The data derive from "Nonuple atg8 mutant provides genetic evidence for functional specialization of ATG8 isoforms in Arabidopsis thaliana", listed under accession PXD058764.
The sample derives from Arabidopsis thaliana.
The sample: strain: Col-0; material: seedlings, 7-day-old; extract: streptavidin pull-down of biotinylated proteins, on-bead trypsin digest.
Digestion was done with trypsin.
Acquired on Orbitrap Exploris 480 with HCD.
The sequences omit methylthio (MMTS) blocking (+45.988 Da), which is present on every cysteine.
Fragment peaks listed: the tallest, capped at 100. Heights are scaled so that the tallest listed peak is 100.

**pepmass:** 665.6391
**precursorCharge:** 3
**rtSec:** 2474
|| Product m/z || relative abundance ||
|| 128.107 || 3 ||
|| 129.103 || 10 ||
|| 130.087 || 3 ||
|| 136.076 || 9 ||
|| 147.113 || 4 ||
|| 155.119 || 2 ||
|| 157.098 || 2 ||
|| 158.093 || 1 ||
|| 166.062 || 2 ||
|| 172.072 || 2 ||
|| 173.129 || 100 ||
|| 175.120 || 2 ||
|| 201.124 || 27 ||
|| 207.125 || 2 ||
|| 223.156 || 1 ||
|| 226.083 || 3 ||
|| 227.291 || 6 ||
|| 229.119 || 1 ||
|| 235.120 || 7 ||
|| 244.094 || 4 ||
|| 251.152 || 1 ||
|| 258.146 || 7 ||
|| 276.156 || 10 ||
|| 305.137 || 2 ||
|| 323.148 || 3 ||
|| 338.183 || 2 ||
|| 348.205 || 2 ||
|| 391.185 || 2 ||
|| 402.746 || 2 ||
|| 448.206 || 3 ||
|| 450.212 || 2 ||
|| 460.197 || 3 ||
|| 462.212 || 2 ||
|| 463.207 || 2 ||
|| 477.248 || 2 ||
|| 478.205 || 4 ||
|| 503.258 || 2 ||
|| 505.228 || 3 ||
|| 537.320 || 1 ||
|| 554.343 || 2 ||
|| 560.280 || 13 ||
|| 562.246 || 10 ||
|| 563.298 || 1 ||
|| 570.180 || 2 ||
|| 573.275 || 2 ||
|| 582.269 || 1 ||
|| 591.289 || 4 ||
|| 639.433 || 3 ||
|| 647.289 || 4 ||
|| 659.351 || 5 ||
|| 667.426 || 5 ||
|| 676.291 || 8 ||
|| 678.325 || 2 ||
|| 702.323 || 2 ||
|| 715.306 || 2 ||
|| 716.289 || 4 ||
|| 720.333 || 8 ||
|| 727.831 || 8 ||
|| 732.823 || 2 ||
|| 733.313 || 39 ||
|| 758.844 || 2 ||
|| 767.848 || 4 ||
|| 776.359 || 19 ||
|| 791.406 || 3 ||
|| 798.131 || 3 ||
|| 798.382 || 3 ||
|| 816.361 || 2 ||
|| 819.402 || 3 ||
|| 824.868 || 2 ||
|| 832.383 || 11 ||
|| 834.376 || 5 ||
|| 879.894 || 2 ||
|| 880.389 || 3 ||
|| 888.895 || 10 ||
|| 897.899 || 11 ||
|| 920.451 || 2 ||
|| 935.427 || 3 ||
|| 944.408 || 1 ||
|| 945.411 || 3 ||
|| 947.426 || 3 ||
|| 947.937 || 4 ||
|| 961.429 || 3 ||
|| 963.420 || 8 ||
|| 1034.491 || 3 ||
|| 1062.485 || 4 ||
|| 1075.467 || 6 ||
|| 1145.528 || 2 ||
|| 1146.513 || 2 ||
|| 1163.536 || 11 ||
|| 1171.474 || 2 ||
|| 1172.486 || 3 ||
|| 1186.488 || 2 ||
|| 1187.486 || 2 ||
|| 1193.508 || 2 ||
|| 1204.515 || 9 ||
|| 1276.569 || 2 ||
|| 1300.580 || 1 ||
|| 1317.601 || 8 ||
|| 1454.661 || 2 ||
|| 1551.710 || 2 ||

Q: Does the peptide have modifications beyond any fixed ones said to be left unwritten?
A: No, there is none to report.

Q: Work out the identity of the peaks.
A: 173.129 -> a2+; 733.313 -> y8+; 201.124 -> b2+; 776.359 -> y15++; 897.899 -> y17++; 1163.536 -> b10+; 832.383 -> y9+; 562.246 -> y6+; 129.103 -> y1-H2O+; 276.156 -> y2+; 888.895 -> y17-H2O++; 1204.515 -> y12+; 727.831 -> y14++; 1317.601 -> y13+; 720.333 -> internal PHLENE; 676.291 -> y7+; 258.146 -> y2-H2O+; 235.120 -> internal PH; 1075.467 -> y11+; 478.205 -> internal ENPH; 244.094 -> internal EN; 716.289 -> y8-NH3+; 591.289 -> internal PHLEN; 147.113 -> y1+; 767.848 -> y15-NH3++; 505.228 -> y5+; 448.206 -> y4+; 226.083 -> internal EN-H2O; 1034.491 -> b9+; 130.087 -> y1-NH3+; 791.406 -> b7+; 947.426 -> y18++; 961.429 -> y10+; 715.306 -> y8-H2O+; 1454.661 -> y14+; 207.125 -> internal PH-CO; 678.325 -> b6+; 477.248 -> internal PHLE; 348.205 -> internal PHL; 824.868 -> y16-NH3++; 920.451 -> b8+; 157.098 -> internal VG; 1187.486 -> y12-NH3+; 1186.488 -> y12-H2O+; 1145.528 -> b10-H2O+; 1146.513 -> b10-NH3+; 1551.710 -> y15+; 172.072 -> internal GN; 391.185 -> y3+; 229.119 -> internal VE; 251.152 -> internal HL; 944.408 -> y10-NH3+; 1300.580 -> y13-NH3+; 223.156 -> internal HL-CO; 582.269 -> b10++

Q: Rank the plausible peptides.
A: TVENPHLENEVGNGGGDEK (very strong, 99%)

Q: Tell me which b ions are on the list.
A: b2, b6, b7, b8, b9 and b10.